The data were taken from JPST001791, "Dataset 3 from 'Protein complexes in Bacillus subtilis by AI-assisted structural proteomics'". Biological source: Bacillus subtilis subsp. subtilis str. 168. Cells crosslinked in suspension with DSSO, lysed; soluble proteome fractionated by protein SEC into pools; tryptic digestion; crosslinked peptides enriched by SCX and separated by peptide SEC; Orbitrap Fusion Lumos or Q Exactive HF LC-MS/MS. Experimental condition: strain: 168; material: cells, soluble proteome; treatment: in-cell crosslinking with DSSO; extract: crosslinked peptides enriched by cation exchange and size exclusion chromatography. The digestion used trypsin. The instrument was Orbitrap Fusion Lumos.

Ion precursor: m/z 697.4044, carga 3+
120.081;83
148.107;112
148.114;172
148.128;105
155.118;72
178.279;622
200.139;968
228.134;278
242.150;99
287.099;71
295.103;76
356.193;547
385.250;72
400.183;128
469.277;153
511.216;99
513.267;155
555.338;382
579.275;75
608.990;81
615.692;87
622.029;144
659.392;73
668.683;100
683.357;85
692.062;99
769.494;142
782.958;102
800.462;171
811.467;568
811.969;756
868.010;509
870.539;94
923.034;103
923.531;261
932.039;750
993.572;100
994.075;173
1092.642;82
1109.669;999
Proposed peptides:
1. NIQIGNDLIPLVNNSPLKK [probable]
Modifications: none
Formula: C93H160N26O28
Calculated monoisotopic mass: 2089.1895 Da
Error: +0.9 ppm
Intensity explained: 72%
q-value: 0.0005
Protein: Uncharacterized protein YydC (yydC, Q45599)
Residues: 26-44
Protein's organism: Bacillus subtilis
Precursor neutral mass: 2089.191 Da
Marked peaks: 1109.669 (y10); 200.139 (a2); 811.969 (y15++ iso1); 932.039 (y17++); 811.467 (y15++); 356.193 (b3); 868.010 (y16++); 555.338 (y10++); 228.134 (b2); 923.531 (y17-NH3++); 800.462 (y7); 469.277 (b4); 400.183 (int IGND); 923.034 (y17-H2O++); 782.958 (y14++); 242.150 (int IQ); 1092.642 (y10-NH3); 659.392 (y18+++); 287.099 (int GND)